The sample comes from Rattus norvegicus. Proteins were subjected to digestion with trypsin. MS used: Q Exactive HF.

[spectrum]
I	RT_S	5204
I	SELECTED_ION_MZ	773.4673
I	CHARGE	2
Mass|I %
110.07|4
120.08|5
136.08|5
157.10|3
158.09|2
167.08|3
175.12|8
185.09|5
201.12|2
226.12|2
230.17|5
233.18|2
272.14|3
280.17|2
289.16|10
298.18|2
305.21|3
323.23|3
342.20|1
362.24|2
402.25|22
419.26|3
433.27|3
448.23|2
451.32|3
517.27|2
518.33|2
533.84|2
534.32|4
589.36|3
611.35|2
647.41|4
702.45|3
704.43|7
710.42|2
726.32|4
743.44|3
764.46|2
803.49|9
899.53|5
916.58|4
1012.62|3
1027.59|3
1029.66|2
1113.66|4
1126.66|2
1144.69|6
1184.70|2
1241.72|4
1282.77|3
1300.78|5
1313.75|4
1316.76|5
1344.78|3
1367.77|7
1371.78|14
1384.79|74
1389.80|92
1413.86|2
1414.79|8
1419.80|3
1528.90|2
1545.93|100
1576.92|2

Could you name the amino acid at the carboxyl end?
Arginine, R.

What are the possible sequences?
(tmtpro)-GATIGVLLDLNR (99%)

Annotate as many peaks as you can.
* 158.09 = y1-NH3
* 175.12 = y1
* 272.14 = y2-NH3
* 289.16 = y2
* 305.21 = intact tag
* 342.20 = int LLD
* 362.24 = b1
* 402.25 = y3
* 433.27 = b2
* 517.27 = y4
* 534.32 = b3
* 647.41 = b4
* 704.43 = b5
* 743.44 = y6
* 764.46 = parent-H2O 2+
* 803.49 = b6
* 899.53 = y8
* 916.58 = b7
* 1012.62 = y9
* 1029.66 = b8
* 1113.66 = y10
* 1144.69 = b9
* 1184.70 = y11
* 1545.93 = parent

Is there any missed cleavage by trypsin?
No, none.